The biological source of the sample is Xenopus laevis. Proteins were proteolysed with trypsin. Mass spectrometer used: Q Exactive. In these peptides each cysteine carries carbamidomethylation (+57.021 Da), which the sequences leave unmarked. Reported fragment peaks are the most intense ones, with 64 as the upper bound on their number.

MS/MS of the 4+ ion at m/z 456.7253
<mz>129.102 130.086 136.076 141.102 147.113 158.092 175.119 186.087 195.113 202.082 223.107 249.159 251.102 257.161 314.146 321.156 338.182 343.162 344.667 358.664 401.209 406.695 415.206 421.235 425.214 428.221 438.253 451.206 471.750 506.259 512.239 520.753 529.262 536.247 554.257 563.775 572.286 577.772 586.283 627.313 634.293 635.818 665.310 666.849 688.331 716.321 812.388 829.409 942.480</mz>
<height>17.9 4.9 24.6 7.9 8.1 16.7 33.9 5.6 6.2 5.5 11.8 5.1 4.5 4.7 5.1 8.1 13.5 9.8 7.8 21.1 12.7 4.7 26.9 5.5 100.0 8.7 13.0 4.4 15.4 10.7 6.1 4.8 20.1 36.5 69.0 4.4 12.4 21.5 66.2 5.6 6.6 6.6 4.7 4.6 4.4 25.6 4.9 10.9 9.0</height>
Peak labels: y1+ (175.119); y2+ (338.182); y3+ (425.214); y4+ (554.257); b2+ (186.087); b3+ (314.146); b4+ (451.206); b6+ (716.321); b6++ (358.664); b7+ (829.409); b7++ (415.206); b8++ (471.750); b9++ (529.262); b10++ (586.283); b11++ (635.818); y2-NH3+ (321.156); y4-H2O+ (536.247); b7-NH3++ (406.695); b9-NH3++ (520.753); b10-NH3++ (577.772); a2+ (158.092); a6+ (688.331); SY-CO internal (223.107); SY internal (251.102); LN(+0.98)N internal (343.162); immonium Y (136.076)
Peptide candidates: {"NAQHQHILN(+0.98)NVESYR": "highly likely", "NAQHQHILNN(+0.98)VESYR": "less likely"}
Too few site-determining ions to place the modification firmly.
Mods: deamidation on N9
Formula: C77H118N26O26
Precursor mass error: +0.6 ppm
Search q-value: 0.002
Precursor neutral mass: 1822.872 Da